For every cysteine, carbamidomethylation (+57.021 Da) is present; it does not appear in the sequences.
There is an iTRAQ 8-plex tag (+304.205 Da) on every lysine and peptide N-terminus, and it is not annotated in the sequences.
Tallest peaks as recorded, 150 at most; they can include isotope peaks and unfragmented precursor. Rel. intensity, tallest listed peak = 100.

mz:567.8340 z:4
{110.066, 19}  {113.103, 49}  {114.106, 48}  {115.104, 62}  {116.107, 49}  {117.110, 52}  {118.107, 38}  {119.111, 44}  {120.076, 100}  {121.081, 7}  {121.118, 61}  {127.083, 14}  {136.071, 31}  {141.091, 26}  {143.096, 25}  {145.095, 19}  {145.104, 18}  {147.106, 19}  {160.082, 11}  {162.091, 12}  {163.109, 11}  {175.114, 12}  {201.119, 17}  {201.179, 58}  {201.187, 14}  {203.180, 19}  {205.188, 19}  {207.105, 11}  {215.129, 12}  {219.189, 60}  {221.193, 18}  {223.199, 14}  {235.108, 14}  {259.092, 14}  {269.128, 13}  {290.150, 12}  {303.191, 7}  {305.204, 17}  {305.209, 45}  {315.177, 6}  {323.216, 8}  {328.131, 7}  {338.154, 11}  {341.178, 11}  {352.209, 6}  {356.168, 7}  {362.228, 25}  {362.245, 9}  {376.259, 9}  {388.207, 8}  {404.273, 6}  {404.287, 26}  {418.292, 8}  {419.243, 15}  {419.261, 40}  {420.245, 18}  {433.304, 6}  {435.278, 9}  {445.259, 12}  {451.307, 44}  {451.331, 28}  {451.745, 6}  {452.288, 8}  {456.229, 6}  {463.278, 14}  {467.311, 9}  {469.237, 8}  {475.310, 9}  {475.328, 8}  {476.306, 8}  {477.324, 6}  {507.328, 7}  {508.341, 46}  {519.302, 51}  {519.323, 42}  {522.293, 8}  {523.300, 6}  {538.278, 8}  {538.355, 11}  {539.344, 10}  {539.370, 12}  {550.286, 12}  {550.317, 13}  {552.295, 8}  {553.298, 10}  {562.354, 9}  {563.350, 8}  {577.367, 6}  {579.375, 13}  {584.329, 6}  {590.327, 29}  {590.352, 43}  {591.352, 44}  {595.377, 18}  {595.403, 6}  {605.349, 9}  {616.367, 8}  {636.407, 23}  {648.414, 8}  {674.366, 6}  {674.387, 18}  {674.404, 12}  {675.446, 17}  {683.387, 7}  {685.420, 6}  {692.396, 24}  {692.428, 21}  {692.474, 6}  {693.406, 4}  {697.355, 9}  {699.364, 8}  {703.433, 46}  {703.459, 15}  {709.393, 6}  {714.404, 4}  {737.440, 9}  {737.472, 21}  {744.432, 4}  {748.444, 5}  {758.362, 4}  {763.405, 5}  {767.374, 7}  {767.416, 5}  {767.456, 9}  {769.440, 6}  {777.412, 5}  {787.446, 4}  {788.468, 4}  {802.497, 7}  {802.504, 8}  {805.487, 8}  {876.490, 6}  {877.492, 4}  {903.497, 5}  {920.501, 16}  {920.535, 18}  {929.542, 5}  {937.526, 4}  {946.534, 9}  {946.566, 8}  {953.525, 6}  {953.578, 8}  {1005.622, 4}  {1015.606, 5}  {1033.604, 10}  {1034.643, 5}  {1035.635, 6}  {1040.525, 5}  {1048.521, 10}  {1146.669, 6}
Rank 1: VDALVSGIGTGGTVTGAGK (99%)
Formula: C84[13C]14H170N26[15N]2O32 | Mass error: +5.4 ppm | Cleavages seen: 11 of 18 | Precursor neutral mass: 2267.307 Da
Fragment annotation: 113.103: reporter | 114.106: reporter | 115.104: reporter | 116.107: reporter | 117.110: reporter | 118.107: reporter | 119.111: reporter | 121.118: reporter | 404.287: b1 | 508.341: y2 | 519.302: b2 | 562.354: a3 | 579.375: y3 | 590.352: b3 | 605.349: y11^2 | 636.407: y4 | 685.420: b4-H2O | 703.433: b4 | 737.440: y5 | 802.497: b5 | 920.535: y7-NH3 | 946.566: b7 | 1033.604: y9-H2O

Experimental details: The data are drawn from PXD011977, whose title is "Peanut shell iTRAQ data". The sample is from Arachis hypogaea. Recorded for this sample: run type: fraction series; material: shell; extract: high-pH reversed-phase peptide fraction; itraq channels: mixed treatment conditions. Digested with trypsin. The experiment used TripleTOF 5600 as its mass spectrometer.